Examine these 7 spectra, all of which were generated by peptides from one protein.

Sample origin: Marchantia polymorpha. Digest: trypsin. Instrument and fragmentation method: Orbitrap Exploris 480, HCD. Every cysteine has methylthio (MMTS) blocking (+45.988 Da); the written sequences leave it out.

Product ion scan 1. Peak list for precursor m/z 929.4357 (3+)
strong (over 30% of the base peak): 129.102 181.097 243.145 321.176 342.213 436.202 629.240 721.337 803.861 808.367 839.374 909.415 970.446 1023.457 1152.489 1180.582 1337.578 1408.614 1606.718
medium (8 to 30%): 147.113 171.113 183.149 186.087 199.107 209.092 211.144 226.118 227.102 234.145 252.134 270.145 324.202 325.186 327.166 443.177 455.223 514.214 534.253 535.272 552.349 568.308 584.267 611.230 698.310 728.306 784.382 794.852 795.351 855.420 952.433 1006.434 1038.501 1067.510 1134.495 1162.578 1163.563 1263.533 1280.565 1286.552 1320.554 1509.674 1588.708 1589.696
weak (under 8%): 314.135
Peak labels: 147.113 -> y1, 234.145 -> y2, 321.176 -> y3, 436.202 -> y4, 535.272 -> y5, 721.337 -> y7, 808.367 -> y8, 909.415 -> y9, 1023.457 -> y10, 1280.565 -> y12, 1337.578 -> y13, 1408.614 -> y14, 1509.674 -> y15, 1606.718 -> y16, 803.861 -> y16++, 243.145 -> b2, 342.213 -> b3, 568.308 -> b5, 784.382 -> b7, 855.420 -> b8, 970.446 -> b9, 534.253 -> b10++, 1180.582 -> b11, 129.102 -> y1-H2O, 1006.434 -> y10-NH3, 1134.495 -> y11-H2O, 1263.533 -> y12-NH3, 1320.554 -> y13-NH3, 1588.708 -> y16-H2O, 1589.696 -> y16-NH3, 794.852 -> y16-H2O++, 795.351 -> y16-NH3++, 226.118 -> b2-NH3, 324.202 -> b3-H2O, 325.186 -> b3-NH3, 952.433 -> b9-H2O, 1162.578 -> b11-H2O, 1163.563 -> b11-NH3, 171.113 -> internal PT-CO, 181.097 -> internal PT-H2O, 183.149 -> internal PL-CO, 186.087 -> internal GQ, 199.107 -> internal PT, 209.092 -> internal PE-H2O, 211.144 -> internal PL, 227.102 -> internal PE, 252.134 -> internal PTA-H2O, 270.145 -> internal PTA, 314.135 -> internal PES, 327.166 -> internal PTAG, 443.177 -> internal PESE, 455.223 -> internal PTAGQ, 514.214 -> internal PESEA, 584.267 -> internal PTAGQE, 629.240 -> internal PESEAD
Potential peptides:
1) NKVPESEADPLPTAGQENTSGEVDSSK - almost certain, 99%

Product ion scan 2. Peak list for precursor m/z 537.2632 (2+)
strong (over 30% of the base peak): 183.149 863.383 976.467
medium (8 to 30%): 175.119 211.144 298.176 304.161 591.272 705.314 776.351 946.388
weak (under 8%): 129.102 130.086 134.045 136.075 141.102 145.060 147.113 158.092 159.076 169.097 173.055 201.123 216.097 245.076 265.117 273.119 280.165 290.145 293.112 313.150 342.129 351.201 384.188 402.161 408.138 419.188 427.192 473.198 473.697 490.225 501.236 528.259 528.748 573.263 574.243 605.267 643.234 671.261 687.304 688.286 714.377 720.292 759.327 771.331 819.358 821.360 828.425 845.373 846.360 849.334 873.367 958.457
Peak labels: 175.119 -> y1, 290.145 -> y2, 419.188 -> y3, 490.225 -> y4, 591.272 -> y5, 705.314 -> y6, 776.351 -> y7, 863.383 -> y8, 976.467 -> y9, 211.144 -> b2, 298.176 -> b3, 158.092 -> y1-NH3, 273.119 -> y2-NH3, 402.161 -> y3-NH3, 473.198 -> y4-NH3, 573.263 -> y5-H2O, 574.243 -> y5-NH3, 687.304 -> y6-H2O, 688.286 -> y6-NH3, 759.327 -> y7-NH3, 845.373 -> y8-H2O, 846.360 -> y8-NH3, 958.457 -> y9-H2O, 280.165 -> b3-H2O, 351.201 -> b4-H2O, 183.149 -> a2, 528.259 -> precursor-H2O++, 528.748 -> precursor-NH3++, 159.076 -> internal SA, 201.123 -> internal LS, 216.097 -> internal NT, 245.076 -> internal ED
Potential peptides:
1) PLSANTAEDR - almost certain, 99%

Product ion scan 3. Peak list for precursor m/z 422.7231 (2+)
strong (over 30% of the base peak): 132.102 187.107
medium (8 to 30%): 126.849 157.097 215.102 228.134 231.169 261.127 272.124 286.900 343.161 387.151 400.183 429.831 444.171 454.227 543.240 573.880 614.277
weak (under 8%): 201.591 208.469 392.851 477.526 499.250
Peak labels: 132.102 -> y1, 231.169 -> y2, 215.102 -> b2, 272.124 -> b3, 387.151 -> b4, 543.240 -> b6, 614.277 -> b7, 187.107 -> a2, 157.097 -> internal VG, 228.134 -> internal VGA, 343.161 -> internal DVGA
Potential peptides:
1) DVGDVGAVL - almost certain, 99%

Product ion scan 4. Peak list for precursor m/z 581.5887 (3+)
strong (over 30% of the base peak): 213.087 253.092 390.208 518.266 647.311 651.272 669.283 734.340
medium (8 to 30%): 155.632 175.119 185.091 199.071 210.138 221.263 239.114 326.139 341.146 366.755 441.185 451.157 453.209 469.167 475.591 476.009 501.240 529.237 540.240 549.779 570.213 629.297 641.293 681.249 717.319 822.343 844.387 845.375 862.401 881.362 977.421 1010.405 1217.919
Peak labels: 175.119 -> y1, 390.208 -> y3, 518.266 -> y4, 647.311 -> y5, 734.340 -> y6, 862.401 -> y7, 977.421 -> y8, 822.343 -> y14++, 453.209 -> b4, 540.240 -> b5, 669.283 -> b6, 881.362 -> b8, 441.185 -> b8++, 501.240 -> y4-NH3, 629.297 -> y5-H2O, 717.319 -> y6-NH3, 844.387 -> y7-H2O, 845.375 -> y7-NH3, 651.272 -> b6-H2O, 326.139 -> b6-H2O++, 641.293 -> a6, 185.091 -> internal PD-CO, 213.087 -> internal PD, 239.114 -> internal TH, 253.092 -> internal HD, 341.146 -> internal PDQ, 469.167 -> internal HDSE
Potential peptides:
1) VTHDSEPDQSEQSQR - almost certain, 99%

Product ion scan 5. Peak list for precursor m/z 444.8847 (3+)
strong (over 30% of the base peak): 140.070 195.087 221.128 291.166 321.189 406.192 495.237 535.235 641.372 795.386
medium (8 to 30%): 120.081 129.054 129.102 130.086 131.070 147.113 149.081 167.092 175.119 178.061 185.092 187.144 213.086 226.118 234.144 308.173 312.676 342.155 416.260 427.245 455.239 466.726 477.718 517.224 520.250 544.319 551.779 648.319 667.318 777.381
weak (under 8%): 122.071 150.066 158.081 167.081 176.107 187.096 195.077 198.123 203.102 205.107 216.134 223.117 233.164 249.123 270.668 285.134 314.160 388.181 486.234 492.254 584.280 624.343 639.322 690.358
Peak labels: 147.113 -> y1, 234.144 -> y2, 291.166 -> y3, 406.192 -> y4, 535.235 -> y5, 648.319 -> y6, 795.386 -> y7, 466.726 -> y8++, 495.237 -> y9++, 551.779 -> y10++, 129.102 -> y1-H2O, 130.086 -> y1-NH3, 216.134 -> y2-H2O, 388.181 -> y4-H2O, 195.087 -> y4-NH3++, 517.224 -> y5-H2O, 777.381 -> y7-H2O, 486.234 -> y9-H2O++, 213.086 -> b2-H2O, 520.250 -> b5-H2O, 667.318 -> b6-H2O, 203.102 -> a2, 285.134 -> internal HF, 308.173 -> internal IGH, 342.155 -> internal GHF, 455.239 -> internal IGHF, 120.081 -> imm. F
Potential peptides:
1) ETIGHFIEN[+0.9840]GSK - almost certain, 99%

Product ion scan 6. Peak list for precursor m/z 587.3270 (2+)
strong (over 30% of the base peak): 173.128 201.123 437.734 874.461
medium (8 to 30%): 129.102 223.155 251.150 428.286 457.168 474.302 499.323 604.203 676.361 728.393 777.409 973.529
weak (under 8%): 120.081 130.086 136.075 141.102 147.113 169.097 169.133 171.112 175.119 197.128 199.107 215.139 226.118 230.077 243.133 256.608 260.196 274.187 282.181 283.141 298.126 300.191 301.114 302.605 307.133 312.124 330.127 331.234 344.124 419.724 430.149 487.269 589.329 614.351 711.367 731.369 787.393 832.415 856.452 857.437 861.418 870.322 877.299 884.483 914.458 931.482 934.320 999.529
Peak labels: 175.119 -> y1, 274.187 -> y2, 474.302 -> y4, 589.329 -> y5, 676.361 -> y6, 777.409 -> y7, 874.461 -> y8, 437.734 -> y8++, 973.529 -> y9, 487.269 -> y9++, 201.123 -> b2, 300.191 -> b3, 999.529 -> b10, 856.452 -> y8-H2O, 857.437 -> y8-NH3, 282.181 -> b3-H2O, 173.128 -> a2, 169.133 -> internal VP-CO, 171.112 -> internal PT-CO, 197.128 -> internal VP, 199.107 -> internal PT
Potential peptides:
1) TVVPTSDSLVR - almost certain, 99%

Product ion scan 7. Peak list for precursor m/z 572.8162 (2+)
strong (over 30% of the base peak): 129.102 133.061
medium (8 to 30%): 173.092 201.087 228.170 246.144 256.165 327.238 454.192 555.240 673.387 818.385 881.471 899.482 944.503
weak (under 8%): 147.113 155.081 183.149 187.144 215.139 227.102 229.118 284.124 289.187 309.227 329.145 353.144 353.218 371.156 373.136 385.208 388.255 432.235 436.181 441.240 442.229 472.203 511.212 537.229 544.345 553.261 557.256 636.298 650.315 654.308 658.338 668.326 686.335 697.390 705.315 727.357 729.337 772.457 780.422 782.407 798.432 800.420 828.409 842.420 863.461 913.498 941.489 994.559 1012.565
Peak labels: 133.061 -> y1, 246.144 -> y2, 818.385 -> y8, 228.170 -> b2, 327.238 -> b3, 697.390 -> b7, 798.432 -> b8, 899.482 -> b9, 1012.565 -> b10, 229.118 -> y2-NH3, 309.227 -> b3-H2O, 780.422 -> b8-H2O, 881.471 -> b9-H2O, 441.240 -> b9-H2O++, 994.559 -> b10-H2O, 187.144 -> internal TL-CO, 215.139 -> internal TL, 227.102 -> internal PE, 284.124 -> internal PEG, 371.156 -> internal PEGS, 472.203 -> internal PEGST
Potential peptides:
1) VKVPEGSTTLN - highly likely, 90%

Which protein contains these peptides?
Uncharacterized protein (AXG93_163s1270, A0A176VCA7).

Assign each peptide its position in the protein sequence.
ETIGHFIENGSK (76-87), VTHDSEPDQSEQSQR (155-169), NKVPESEADPLPTAGQENTSGEVDSSK (233-259), TVVPTSDSLVR (718-728), DVGDVGAVL (996-1004), PLSANTAEDR (1268-1277), VKVPEGSTTLN (1280-1290).

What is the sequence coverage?
A total of 95 of 1384 residues (7%).